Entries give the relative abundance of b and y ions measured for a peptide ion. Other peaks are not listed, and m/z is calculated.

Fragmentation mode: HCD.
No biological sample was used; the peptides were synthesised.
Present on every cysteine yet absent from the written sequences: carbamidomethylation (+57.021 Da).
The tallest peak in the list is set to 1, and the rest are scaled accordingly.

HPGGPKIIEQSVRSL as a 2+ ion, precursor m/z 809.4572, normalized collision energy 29
#1 110.071=0.06 = imm H
#2 235.119=0.50 = b2
#3 663.891=0.05 = y12^2
#4 689.394=0.05 = y6
#5 692.401=0.31 = y13^2
#6 740.928=1.00 = y14^2
#7 743.910=0.04 = b14^2
#8 818.437=0.07 = y7
#9 931.521=0.10 = y8
#10 1044.605=0.05 = y9
#11 1269.753=0.04 = y11
#12 1326.774=0.19 = y12
#13 1383.795=0.42 = y13
#14 1480.848=0.07 = y14

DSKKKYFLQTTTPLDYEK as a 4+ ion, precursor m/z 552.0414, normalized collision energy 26
#1 147.113=0.13 = y1
#2 203.066=0.02 = b2
#3 220.113=0.01 = y3^2
#4 276.155=0.04 = y2
#5 375.711=0.01 = b6^2
#6 380.213=0.02 = b9^3
#7 382.695=1.00 = y6^2
#8 413.896=0.02 = b10^3
#9 433.219=0.09 = y7^2
#10 439.219=0.09 = y3
#11 447.578=0.01 = b11^3
#12 449.245=0.01 = b7^2
#13 459.256=0.02 = b4
#14 505.787=0.02 = b8^2
#15 513.612=0.02 = b13^3
#16 554.246=0.37 = y4
#17 569.816=0.12 = b9^2
#18 620.340=0.14 = b10^2
#19 667.330=0.17 = y5
#20 670.864=0.25 = b11^2
#21 697.377=0.05 = y17^3
#22 721.388=0.45 = b12^2
#23 764.383=0.75 = y6
#24 865.430=0.09 = y7

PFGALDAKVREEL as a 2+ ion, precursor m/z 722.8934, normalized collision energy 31
#1 132.102=0.34 = y1
#2 245.128=0.55 = b2
#3 302.150=0.51 = b3
#4 373.187=0.87 = b4
#5 486.271=0.33 = b5
#6 528.303=0.08 = b10^2
#7 536.803=0.10 = y9^2
#8 546.288=0.22 = y4
#9 572.322=0.14 = y10^2
#10 592.825=0.15 = b11^2
#11 600.833=0.93 = y11^2
#12 645.357=0.35 = y5
#13 672.335=0.08 = b7
#14 674.367=0.95 = y12^2
#15 773.452=0.30 = y6
#16 844.489=0.84 = y7
#17 959.516=0.90 = y8
#18 1072.600=0.65 = y9
#19 1143.637=0.16 = y10
#20 1200.658=1.00 = y11
#21 1347.727=0.28 = y12

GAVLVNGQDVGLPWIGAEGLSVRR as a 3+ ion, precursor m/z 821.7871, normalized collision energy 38
#1 129.066=0.06 = b2
#2 175.119=0.23 = y1
#3 228.134=1.00 = b3
#4 341.218=0.32 = b4
#5 408.738=0.02 = y7^2
#6 440.287=0.02 = b5
#7 472.767=0.05 = y9^2
#8 529.309=0.04 = y10^2
#9 670.875=0.51 = y12^2
#10 687.426=0.11 = y6
#11 727.417=0.08 = y13^2
#12 755.928=0.34 = y14^2
#13 805.462=0.63 = y15^2
#14 816.469=0.03 = y7
#15 862.976=0.16 = y16^2
#16 887.506=0.03 = y8
#17 927.005=0.06 = y17^2
#18 944.527=0.11 = y9
#19 955.516=0.29 = y18^2
#20 1012.537=0.47 = y19^2
#21 1057.611=0.05 = y10
#22 1062.071=0.22 = y20^2
#23 1118.614=0.06 = y21^2
#24 1340.743=0.15 = y12

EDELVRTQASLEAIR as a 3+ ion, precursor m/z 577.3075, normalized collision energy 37
#1 175.119=0.36 = y1
#2 245.077=0.19 = b2
#3 288.203=0.05 = y2
#4 359.240=0.37 = y3
#5 374.119=0.09 = b3
#6 488.283=0.53 = y4
#7 572.825=0.64 = y10^2
#8 601.367=0.33 = y5
#9 622.359=1.00 = y11^2
#10 678.902=0.63 = y12^2
#11 688.399=0.48 = y6
#12 743.423=0.55 = y13^2
#13 759.436=0.34 = y7
#14 800.936=0.24 = y14^2
#15 843.421=0.02 = b7
#16 887.495=0.08 = y8
#17 988.542=0.13 = y9

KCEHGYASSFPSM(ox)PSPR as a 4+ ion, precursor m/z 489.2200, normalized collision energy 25
#1 175.119=0.01 = y1
#2 228.632=0.12 = y4^2
#3 272.172=0.03 = y2
#4 278.121=0.01 = b4^2
#5 289.133=0.01 = b2
#6 302.150=0.05 = y5^2
#7 306.632=0.01 = b5^2
#8 359.204=0.03 = y3
#9 388.163=0.03 = b6^2
#10 389.834=0.01 = b10^3
#11 394.192=0.17 = y7^2
#12 418.175=0.01 = b3
#13 422.185=0.01 = b11^3
#14 423.682=0.04 = b7^2
#15 451.196=0.02 = b12^3
#16 456.257=1.00 = y4
#17 467.198=0.03 = b8^2
#18 467.726=0.01 = y8^2
#19 500.208=0.02 = b13^3
#20 510.714=0.18 = b9^2
#21 555.234=0.02 = b4
#22 584.248=0.58 = b10^2
#23 603.292=0.10 = y5
#24 612.256=0.01 = b5
#25 632.774=0.03 = b11^2
#26 676.290=0.07 = b12^2
#27 690.324=0.08 = y6
#28 700.319=0.02 = y13^2
#29 749.808=0.01 = b13^2
#30 775.319=0.01 = b6
#31 787.377=0.03 = y7
#32 846.356=0.01 = b7
#33 933.388=0.01 = b8
#34 1020.420=0.03 = b9
#35 1167.489=0.02 = b10

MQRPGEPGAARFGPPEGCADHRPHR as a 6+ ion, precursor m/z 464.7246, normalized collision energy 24
#1 175.119=0.16 = y1
#2 208.607=0.03 = b3^2
#3 260.106=0.04 = b2
#4 350.166=0.19 = b6^2
#5 350.167=0.19 = y8^3
#6 351.699=0.92 = y5^2
#7 369.174=0.11 = y9^3
#8 398.692=0.05 = b7^2
#9 409.212=0.12 = y6^2
#10 416.207=0.04 = b3
#11 433.552=0.03 = b12^3
#12 444.731=0.24 = y7^2
#13 452.559=1.00 = b13^3
#14 484.910=0.05 = b14^3
#15 524.746=0.21 = y8^2
#16 553.257=0.74 = y9^2
#17 560.275=0.10 = b16^3
#18 617.778=0.16 = y10^2
#19 620.633=0.04 = y16^3
#20 663.319=0.12 = y18^3
#21 666.305=0.18 = y11^2
#22 678.336=0.29 = b13^2
#23 695.670=0.10 = y19^3
#24 699.324=0.28 = b6
#25 702.391=0.05 = y5
#26 726.862=0.05 = b14^2

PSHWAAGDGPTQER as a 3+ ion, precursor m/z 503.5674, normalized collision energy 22
#1 175.119=0.08 = y1
#2 185.092=0.01 = b2
#3 216.614=0.01 = y3^2
#4 254.619=0.06 = b4^2
#5 290.137=0.33 = b5^2
#6 304.162=0.14 = y2
#7 315.664=1.00 = y5^2
#8 322.151=0.10 = b3
#9 325.656=0.46 = b6^2
#10 344.175=0.67 = y6^2
#11 354.167=0.11 = b7^2
#12 401.688=0.14 = y7^2
#13 411.680=0.62 = b8^2
#14 430.199=0.18 = y8^2
#15 432.220=0.24 = y3
#16 440.191=0.50 = b9^2
#17 465.717=0.26 = y9^2
#18 488.717=0.06 = b10^2
#19 501.236=0.06 = y10^2
#20 508.230=0.11 = b4
#21 533.268=0.34 = y4
#22 539.241=0.08 = b11^2
#23 579.267=0.25 = b5
#24 594.276=0.10 = y11^2
#25 603.270=0.04 = b12^2
#26 630.321=0.59 = y5
#27 650.305=0.18 = b6
#28 667.792=0.02 = b13^2
#29 687.342=0.34 = y6
#30 706.321=0.03 = y13^2
#31 707.326=0.11 = b7
#32 802.369=0.11 = y7
#33 822.353=0.27 = b8
#34 859.390=0.23 = y8
#35 879.374=0.31 = b9
#36 930.428=0.11 = y9

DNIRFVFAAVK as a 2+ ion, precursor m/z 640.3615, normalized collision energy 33
#1 147.113=1.00 = y1
#2 230.077=0.08 = b2
#3 246.181=0.41 = y2
#4 317.218=0.14 = y3
#5 343.161=0.01 = b3
#6 373.203=0.05 = b6^2
#7 388.255=0.07 = y4
#8 446.737=0.12 = b7^2
#9 482.256=0.21 = b8^2
#10 499.262=0.04 = b4
#11 517.775=0.05 = b9^2
#12 525.827=0.03 = y9^2
#13 535.324=0.05 = y5
#14 582.848=0.24 = y10^2
#15 634.392=0.03 = y6
#16 646.331=0.04 = b5
#17 745.399=0.16 = b6
#18 781.461=0.05 = y7
#19 892.468=0.21 = b7
#20 937.562=0.01 = y8
#21 963.505=0.37 = b8
#22 1034.542=0.82 = b9
#23 1133.610=0.29 = b10

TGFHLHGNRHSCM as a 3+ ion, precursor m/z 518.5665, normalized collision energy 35
#1 150.058=0.25 = y1
#2 159.076=0.36 = b2
#3 310.089=0.31 = y2
#4 347.177=0.07 = b6^2
#5 431.176=0.12 = y7^2
#6 443.204=0.25 = b4
#7 499.706=0.56 = y8^2
#8 510.760=0.14 = b9^2
#9 534.180=0.13 = y4
#10 556.248=0.42 = y9^2
#11 579.289=0.10 = b10^2
#12 622.805=0.06 = b11^2
#13 624.777=0.53 = y10^2
#14 693.347=0.07 = b6
#15 698.312=0.22 = y11^2
#16 726.822=0.41 = y12^2
#17 804.324=0.14 = y6
#18 861.345=1.00 = y7
#19 998.404=0.88 = y8
#20 1111.488=0.31 = y9

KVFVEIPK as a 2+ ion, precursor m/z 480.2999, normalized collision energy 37
#1 147.113=0.15 = y1
#2 228.171=0.04 = b2
#3 244.166=1.00 = y2
#4 357.250=0.09 = y3
#5 375.239=0.03 = b3
#6 474.307=0.02 = b4
#7 486.292=0.05 = y4
#8 585.361=0.05 = y5
#9 603.350=0.07 = b5
#10 716.434=0.05 = b6
#11 732.429=0.18 = y6
#12 831.497=0.05 = y7

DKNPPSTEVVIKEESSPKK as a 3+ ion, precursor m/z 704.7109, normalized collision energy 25
#1 147.113=0.03 = y1
#2 244.129=0.24 = b2
#3 358.172=0.22 = b3
#4 372.261=0.01 = y3
#5 435.204=0.01 = b8^2
#6 455.225=0.01 = b4
#7 459.293=0.01 = y4
#8 466.756=0.01 = y8^2
#9 484.738=0.01 = b9^2
#10 523.298=0.01 = y9^2
#11 534.272=0.01 = b10^2
#12 546.325=0.02 = y5
#13 572.832=0.01 = y10^2
#14 622.366=0.03 = y11^2
#15 675.367=0.01 = y6
#16 780.928=0.02 = y14^2
#17 804.410=0.02 = y7
#18 829.454=0.12 = y15^2
#19 877.980=1.00 = y16^2
#20 932.505=0.03 = y8
#21 935.002=0.37 = y17^2
#22 983.510=0.02 = b18^2
#23 1045.589=0.02 = y9
#24 1067.537=0.01 = b10
#25 1144.657=0.01 = y10
#26 1180.621=0.01 = b11

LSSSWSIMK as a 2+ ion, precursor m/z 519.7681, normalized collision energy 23
#1 147.113=0.08 = y1
#2 201.123=0.45 = b2
#3 278.153=0.06 = y2
#4 288.155=0.01 = b3
#5 375.187=0.01 = b4
#6 391.237=0.02 = y3
#7 419.710=0.04 = y7^2
#8 463.226=0.01 = y8^2
#9 478.269=0.08 = y4
#10 561.267=0.01 = b5
#11 664.349=0.13 = y5
#12 751.381=0.18 = y6
#13 838.413=1.00 = y7
#14 925.445=0.68 = y8